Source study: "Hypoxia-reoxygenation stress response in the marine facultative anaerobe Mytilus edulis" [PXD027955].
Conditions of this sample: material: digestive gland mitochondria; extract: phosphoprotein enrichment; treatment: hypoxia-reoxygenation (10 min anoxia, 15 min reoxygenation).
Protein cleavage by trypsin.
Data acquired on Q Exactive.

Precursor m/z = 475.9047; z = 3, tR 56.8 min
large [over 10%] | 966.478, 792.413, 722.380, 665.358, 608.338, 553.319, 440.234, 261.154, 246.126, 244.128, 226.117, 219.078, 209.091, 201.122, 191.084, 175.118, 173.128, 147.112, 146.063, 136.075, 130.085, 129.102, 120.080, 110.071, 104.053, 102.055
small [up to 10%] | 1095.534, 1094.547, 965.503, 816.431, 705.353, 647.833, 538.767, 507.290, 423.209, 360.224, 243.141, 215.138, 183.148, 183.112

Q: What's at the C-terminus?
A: Lysine (K)

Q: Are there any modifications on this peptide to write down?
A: None.

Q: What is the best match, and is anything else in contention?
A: MSLEDKNTFVNK
Reliability: near certain, 99%

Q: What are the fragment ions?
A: 147.112 -> y1; 261.154 -> y2; 360.224 -> y3; 507.290 -> y4; 608.338 -> y5; 722.380 -> y6; 965.503 -> y8; 1094.547 -> y9; 647.833 -> y11(2+); 219.078 -> b2; 129.102 -> y1-H2O; 130.085 -> y1-NH3; 244.128 -> y2-NH3; 705.353 -> y6-NH3; 538.767 -> y9-H2O(2+); 191.084 -> a2; 173.128 -> int SL-CO; 183.112 -> int SL-H2O; 201.122 -> int SL; 102.055 -> imm(E); 104.053 -> imm(M); 120.080 -> imm(F)

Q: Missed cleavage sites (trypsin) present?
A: The count is 1, after K6.

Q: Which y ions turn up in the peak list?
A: y1, y2, y3, y4, y5, y6, y8, y9 and y11.

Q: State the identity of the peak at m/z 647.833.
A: m/z 647.833 is y11(2+): the last 11 residues (SLEDKNTFVNK), charge 2+.

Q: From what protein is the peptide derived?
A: Dystroglycan 1 (MEDL_35925, A0A8S3T149), residues 759 to 770 (not unique: other genes encoding it, 1).